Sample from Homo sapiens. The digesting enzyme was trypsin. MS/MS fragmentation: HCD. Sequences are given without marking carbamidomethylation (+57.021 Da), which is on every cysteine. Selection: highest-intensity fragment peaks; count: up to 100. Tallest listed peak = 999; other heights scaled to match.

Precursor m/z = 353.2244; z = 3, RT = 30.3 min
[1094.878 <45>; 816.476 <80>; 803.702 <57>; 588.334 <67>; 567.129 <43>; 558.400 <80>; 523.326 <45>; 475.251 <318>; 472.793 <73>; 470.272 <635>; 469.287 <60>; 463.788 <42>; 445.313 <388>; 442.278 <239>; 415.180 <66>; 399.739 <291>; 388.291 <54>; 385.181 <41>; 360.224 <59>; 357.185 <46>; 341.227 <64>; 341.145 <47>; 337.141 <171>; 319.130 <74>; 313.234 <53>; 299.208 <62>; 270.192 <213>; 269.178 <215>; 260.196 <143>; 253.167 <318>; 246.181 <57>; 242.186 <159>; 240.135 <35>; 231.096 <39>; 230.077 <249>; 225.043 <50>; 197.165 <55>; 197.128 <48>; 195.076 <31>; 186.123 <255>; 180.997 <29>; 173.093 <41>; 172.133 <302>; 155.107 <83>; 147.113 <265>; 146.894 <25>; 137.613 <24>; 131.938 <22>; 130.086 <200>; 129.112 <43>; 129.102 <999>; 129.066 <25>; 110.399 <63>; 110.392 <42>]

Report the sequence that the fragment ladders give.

With a charge of 3+, the precursor at m/z 353.2244 amounts to 1056.651 Da as a neutral molecule.

y ladder from the C-terminus, baseline water + proton = 19.018:
y1 147.113: +128.095 = K
y2 260.196: +113.083 = L/I
y3 388.291: +128.095 = K
y4 445.313: +57.022 = G
y5 558.400: +113.087 = L/I
y7 816.476: +258.076 = perhaps E + E
Intact peptide (MH+) less the final y ion: 241.18 = tentatively K + L/I, order unknown

Combined: <gap 241.18><gap 258.076>LGKLK. These steps give only the mass of each gap. L = Leu or Ile.

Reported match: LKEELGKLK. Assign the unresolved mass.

241.18 Da is LK, whose residues add up to 241.179.
258.076 Da is EE, whose residues add up to 258.085.
Its calculated mass is 1056.654 Da, and the precursor gives 1056.651.

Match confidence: firm
Assignments:
y1 147.113
y2 260.196
y3 388.291
y4 445.313
y5 558.400
y7 816.476
y8^2+ 472.793
b2 242.186
b7^2+ 399.739
y1-H2O 129.102
y1-NH3 130.086
y8-H2O^2+ 463.788
internal LGK 299.208